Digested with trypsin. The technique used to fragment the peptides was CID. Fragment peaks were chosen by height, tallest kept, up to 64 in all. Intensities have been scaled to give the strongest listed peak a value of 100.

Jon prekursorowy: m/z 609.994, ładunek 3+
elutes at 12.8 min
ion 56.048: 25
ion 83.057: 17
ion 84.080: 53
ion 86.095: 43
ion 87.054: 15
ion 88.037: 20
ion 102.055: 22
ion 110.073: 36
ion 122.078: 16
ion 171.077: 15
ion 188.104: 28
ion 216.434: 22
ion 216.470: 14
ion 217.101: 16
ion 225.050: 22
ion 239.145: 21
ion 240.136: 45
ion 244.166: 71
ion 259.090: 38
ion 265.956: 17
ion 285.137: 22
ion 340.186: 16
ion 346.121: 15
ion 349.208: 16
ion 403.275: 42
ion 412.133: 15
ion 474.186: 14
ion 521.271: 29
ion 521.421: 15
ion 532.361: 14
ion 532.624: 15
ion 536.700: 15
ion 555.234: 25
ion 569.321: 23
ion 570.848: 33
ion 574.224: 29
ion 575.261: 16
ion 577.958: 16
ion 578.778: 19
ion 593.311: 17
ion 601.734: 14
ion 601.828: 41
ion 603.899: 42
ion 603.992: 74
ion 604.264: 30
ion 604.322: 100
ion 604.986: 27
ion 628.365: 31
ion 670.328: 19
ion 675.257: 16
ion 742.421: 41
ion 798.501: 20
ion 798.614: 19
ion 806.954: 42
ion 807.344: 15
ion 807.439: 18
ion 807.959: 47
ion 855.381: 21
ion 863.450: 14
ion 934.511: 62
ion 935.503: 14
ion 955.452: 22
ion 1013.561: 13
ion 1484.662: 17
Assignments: 84.080 = immonium K-NH3, 86.095 = immonium L/I, 87.054 = a1, 102.055 = immonium E, 188.104 = a2, 244.166 = y2, 474.186 = b4, 555.234 = b5-H2O, 570.848 = y10 2+, 578.778 = b10-H2O 2+, 603.992 = p-H2O 3+, 604.322 = p-NH3 3+, 628.365 = y11 2+, 742.421 = y13 2+, 806.954 = y14 2+
ID: NTEEVDTEKKSPILPK
Estimated probability: 0.90
Alternative assignments: none close
Modified residues: none
Molecular formula: C79H134N20O29
Bond coverage: 6 of 15
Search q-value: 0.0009
Observed mass: 1826.960 Da
Residues whose order the peaks leave open: N1-T2, T7-L14, P15-K16